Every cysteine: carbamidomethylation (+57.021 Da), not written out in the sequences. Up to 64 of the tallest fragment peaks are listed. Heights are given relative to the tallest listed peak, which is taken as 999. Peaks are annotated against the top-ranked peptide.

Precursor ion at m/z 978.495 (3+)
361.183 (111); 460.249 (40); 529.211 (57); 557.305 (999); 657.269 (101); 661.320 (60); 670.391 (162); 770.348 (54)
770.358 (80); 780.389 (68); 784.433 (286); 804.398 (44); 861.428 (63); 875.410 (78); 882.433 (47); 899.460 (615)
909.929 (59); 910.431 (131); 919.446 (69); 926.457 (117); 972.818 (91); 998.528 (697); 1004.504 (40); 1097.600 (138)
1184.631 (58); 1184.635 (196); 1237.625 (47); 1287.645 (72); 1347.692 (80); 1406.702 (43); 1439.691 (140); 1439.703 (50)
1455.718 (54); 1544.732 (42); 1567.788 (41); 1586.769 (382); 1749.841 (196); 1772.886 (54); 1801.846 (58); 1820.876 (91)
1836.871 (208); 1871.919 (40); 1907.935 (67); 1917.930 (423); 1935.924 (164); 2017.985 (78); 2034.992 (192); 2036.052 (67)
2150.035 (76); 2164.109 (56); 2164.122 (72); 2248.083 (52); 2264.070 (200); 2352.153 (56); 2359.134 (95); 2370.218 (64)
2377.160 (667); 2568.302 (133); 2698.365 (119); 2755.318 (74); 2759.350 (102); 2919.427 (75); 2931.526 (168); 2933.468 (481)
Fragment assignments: y3 361.18; y4 460.25; y5 557.31; y6 670.39; y7 784.43; y8 899.46; y9 998.53; y10 1097.60; y11 1184.63; y12 1347.69; y18^2 1004.50; y19 2164.11; y22 2568.30; b4 529.21; b5 657.27; b6 770.36; b7 926.46; b10 1237.63; b12 1439.70; b13 1586.77; b14 1749.84; b14^2 875.41; b15 1836.87; b16 1935.92; b17 2034.99; b18 2150.04; b19 2264.07; b20 2377.16; b24 2759.35; y8-NH3 882.43; b15-H2O^2 909.93; b15-NH3^2 910.43; b16-H2O 1917.93; b17-NH3 2017.99; b20-H2O 2359.13; a16 1907.94; precursor-NH3^3 972.82; precursor 2933.47; internal-PTISN[Deamidated]F 661.32
First choice: AYMYQIRPTISN[Deamidated]FYSVVDNLPVGER (confidence 95%)
Calculated mass: 2932.4429 Da
Intensity explained: 80%
Cleavages seen: 18 of 24
Observed mass: 2932.463 Da
Residues whose order the peaks leave open: A1-M3, P8-I10, S11-N12, G23-E24

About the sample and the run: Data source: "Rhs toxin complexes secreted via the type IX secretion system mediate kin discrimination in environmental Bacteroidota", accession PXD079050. The sample comes from Chryseobacterium nematophagum. Sample details: material: culture supernatant (secreted proteins); genotype: wild type; time: overnight culture; extract: TCA precipitation. The protein sample was treated with trypsin for digestion. The measurements were made on timsTOF HT.